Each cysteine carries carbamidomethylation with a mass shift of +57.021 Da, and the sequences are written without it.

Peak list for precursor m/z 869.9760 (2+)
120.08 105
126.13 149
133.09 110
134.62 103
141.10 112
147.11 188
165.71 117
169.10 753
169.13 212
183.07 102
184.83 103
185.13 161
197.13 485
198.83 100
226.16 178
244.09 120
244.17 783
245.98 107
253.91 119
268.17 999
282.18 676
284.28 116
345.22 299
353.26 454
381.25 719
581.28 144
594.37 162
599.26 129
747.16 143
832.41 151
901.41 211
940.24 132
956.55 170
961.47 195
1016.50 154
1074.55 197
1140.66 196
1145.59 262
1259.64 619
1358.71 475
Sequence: VPAIVNALEMNELTPK
Match confidence: 99%
PTMs: none; Formula: C77H131N19O24S; Calculated monoisotopic mass: 1737.9335 Da; Mass error: +2.3 ppm; Matched intensity: 75%; Neutral mass: 1737.937 Da; Residues whose order the peaks leave open: V1-P2, E9-L13
Peak labels: PA-28 internal at 141.10, y_1 at 147.11, PA internal at 169.10, a_2 at 169.13, AI internal at 185.13, b_2 at 197.13, y_2-18 at 226.16, NE internal at 244.09, y_2 at 244.17, b_3 at 268.17, PAI internal at 282.18, y_3 at 345.22, a_4 at 353.26, b_4 at 381.25, b_6 at 594.37, y_8 at 961.47, y_9 at 1074.55, y_10 at 1145.59, y_11 at 1259.64, y_12 at 1358.71

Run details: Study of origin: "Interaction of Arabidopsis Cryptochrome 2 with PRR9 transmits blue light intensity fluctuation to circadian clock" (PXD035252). Organism(s): Arabidopsis thaliana. Recorded for this sample: genotype: PRR9:PRR9-GFP transgenic; material: seedlings; treatment: blue light 40 µmol m-2 s-1; time: 5 h blue light from ZT0 (ZT5); medium: MS medium with 3% sucrose; extract: GFP-Trap immunoprecipitation of PRR9-GFP, on-bead trypsin digest. Digestion was done with trypsin. Fragment spectra were generated by HCD and measured on Orbitrap Fusion Lumos.